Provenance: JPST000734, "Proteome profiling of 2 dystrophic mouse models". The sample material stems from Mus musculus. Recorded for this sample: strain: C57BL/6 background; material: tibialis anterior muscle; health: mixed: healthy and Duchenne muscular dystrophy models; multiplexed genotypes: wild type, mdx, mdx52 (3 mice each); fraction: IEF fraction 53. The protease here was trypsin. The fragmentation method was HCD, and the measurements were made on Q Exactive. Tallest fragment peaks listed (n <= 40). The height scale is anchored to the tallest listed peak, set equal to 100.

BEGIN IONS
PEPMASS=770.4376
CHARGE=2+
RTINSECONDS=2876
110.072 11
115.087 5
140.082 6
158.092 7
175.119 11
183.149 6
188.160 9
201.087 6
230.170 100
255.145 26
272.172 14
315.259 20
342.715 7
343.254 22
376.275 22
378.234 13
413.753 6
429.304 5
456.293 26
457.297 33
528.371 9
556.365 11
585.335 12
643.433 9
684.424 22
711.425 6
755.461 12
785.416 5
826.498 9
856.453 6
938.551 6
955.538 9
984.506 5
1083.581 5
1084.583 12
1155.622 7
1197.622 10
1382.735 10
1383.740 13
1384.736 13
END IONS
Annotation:
* 230.170 = cleaved tag
* 457.297 = b2
* 456.293 = y4
* 255.145 = y2-NH3
* 343.254 = b1
* 684.424 = b4
* 315.259 = a1
* 272.172 = y2
* 755.461 = b5
* 1084.583 = b8
* 585.335 = y5
* 175.119 = y1
* 556.365 = b3
* 1197.622 = y11
* 955.538 = b7
* 528.371 = a3
* 826.498 = b6
* 1155.622 = b9
* 158.092 = y1-NH3
* 856.453 = y8
* 201.087 = int(AE)
* 1083.581 = y10
* 984.506 = y9
* 785.416 = y7
* 429.304 = a2
Rank 1: (tmt)-LNVQAAEEALPR
Chance of being right: 0.99
Elemental formula: C64[13C]4H115N18[15N]O21
Calculated mass: 1538.8619 Da
Bond coverage: 11 of 11
Cleavage: one end was not made by the enzyme
Order not shown by the fragments: none